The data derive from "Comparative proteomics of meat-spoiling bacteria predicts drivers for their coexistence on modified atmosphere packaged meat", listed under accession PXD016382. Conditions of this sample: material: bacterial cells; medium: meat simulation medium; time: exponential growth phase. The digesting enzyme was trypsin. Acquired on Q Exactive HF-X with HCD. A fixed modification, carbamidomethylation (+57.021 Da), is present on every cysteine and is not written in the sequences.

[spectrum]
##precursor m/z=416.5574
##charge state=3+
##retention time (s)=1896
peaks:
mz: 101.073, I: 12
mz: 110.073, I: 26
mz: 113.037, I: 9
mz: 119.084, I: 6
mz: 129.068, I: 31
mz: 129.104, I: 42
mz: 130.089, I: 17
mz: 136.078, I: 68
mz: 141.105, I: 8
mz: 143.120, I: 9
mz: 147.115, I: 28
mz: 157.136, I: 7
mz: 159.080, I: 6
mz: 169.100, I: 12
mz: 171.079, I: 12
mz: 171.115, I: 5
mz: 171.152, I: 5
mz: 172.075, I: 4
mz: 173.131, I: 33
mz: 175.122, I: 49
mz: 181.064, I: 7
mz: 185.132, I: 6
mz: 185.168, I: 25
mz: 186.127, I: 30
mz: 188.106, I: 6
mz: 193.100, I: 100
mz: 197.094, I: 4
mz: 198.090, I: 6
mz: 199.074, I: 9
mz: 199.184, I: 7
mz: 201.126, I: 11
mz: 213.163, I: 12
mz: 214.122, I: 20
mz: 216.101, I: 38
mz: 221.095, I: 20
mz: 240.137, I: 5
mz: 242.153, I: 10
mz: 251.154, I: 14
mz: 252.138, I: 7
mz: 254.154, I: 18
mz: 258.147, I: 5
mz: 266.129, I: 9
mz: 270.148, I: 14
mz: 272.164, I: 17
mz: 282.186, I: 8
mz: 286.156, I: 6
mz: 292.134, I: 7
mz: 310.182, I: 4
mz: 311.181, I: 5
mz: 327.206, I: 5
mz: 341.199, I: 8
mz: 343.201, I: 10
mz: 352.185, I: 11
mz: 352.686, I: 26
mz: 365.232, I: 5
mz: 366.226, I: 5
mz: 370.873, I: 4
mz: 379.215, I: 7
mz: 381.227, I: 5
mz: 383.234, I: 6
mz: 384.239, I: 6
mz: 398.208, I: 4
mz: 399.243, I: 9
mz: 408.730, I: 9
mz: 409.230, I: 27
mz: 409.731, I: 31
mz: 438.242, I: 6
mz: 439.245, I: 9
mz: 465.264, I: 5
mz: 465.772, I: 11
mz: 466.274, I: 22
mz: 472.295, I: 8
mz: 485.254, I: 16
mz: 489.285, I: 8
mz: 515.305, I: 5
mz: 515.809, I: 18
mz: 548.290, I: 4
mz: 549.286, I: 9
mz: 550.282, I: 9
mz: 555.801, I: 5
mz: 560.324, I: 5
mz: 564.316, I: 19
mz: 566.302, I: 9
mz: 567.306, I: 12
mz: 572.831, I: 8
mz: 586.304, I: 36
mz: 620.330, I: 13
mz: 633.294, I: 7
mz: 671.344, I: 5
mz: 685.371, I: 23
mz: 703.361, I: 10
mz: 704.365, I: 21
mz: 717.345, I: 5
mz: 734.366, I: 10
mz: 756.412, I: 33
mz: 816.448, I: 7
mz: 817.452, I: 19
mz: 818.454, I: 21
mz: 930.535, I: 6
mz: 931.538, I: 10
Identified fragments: y1+ +K (147.115); y3+ +HG (341.199); y5+ +GS (485.254); y6+ +T (586.304); y7+ +V (685.371); y8+ +A (756.412); b2+ +GY (221.095); b3+ +A (292.134); y1-H2O+ (129.104); y1-NH3+ (130.089); y2-H2O+ (186.127); a2+ (193.100); int VTG-H2O (240.137); int ASI-H2O (254.154); int VTG (258.147); int ASI (272.164); int ASIA (343.201); imm. H (110.073); imm. Y (136.078)
Best hit: GYASIAVTGSHGK
Confidence in the match: 0.99
Other possibilities: none close
Modified residues: none
Theoretical neutral mass: 1246.6306 Da
Precursor error: +15.8 ppm
Explained intensity: 36%
Backbone bonds with an ion: 8 of 12
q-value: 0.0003
Observed mass: 1246.650 Da
Order not shown by the fragments: G1-Y2, S4-I5, G9-S10, H11-G12
Apparently also in the isolation window: TNVILHQYQK [z=3] - b2+ (216.101); y3+ (438.242); y4+ (566.302); y5+ (703.361); y6+ (816.448)